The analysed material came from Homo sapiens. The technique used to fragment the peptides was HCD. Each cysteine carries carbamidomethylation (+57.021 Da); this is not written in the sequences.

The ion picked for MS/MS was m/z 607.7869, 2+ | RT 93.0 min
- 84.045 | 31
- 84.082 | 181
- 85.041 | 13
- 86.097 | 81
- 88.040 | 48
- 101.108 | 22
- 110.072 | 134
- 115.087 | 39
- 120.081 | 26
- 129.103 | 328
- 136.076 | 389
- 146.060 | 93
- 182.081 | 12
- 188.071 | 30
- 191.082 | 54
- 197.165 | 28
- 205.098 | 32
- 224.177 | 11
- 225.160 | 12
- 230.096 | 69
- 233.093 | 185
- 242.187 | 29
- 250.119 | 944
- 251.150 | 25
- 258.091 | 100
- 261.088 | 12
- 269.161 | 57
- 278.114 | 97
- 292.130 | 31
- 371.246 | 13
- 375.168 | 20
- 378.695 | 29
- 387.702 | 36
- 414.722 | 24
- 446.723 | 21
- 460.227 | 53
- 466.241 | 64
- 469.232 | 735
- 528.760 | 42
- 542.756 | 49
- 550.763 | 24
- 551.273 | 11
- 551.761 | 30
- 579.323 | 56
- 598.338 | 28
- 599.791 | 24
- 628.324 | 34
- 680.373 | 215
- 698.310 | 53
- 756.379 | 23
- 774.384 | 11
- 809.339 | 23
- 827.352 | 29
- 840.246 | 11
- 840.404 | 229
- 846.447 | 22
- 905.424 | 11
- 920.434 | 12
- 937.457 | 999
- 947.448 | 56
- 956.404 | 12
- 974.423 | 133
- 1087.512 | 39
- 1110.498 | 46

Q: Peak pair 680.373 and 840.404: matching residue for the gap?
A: The spacing comes out at 160.031. That corresponds to cysteine (C) with carbamidomethylation, residue mass 160.031.

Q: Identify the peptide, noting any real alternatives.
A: NYPCTLRQY (99%)

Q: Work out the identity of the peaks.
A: 84.045 -> immonium Q-NH3, 86.097 -> immonium L/I, 136.076 -> immonium Y, 182.081 -> y1, 230.096 -> int PC-CO, 250.119 -> a2, 258.091 -> int PC, 261.088 -> b2-NH3, 278.114 -> b2, 292.130 -> y2-H2O, 375.168 -> b3, 460.227 -> y7-H2O 2+, 466.241 -> y3, 469.232 -> y7 2+, 550.763 -> y8 2+, 579.323 -> y4, 628.324 -> int PCTLR, 680.373 -> y5, 756.379 -> int PCTLRQ, 840.404 -> y6, 905.424 -> b7, 920.434 -> y7-NH3, 937.457 -> y7

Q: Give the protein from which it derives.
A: Serine/threonine-protein kinase PINK1, mitochondrial (PINK1, Q9BXM7), residues 320 to 328.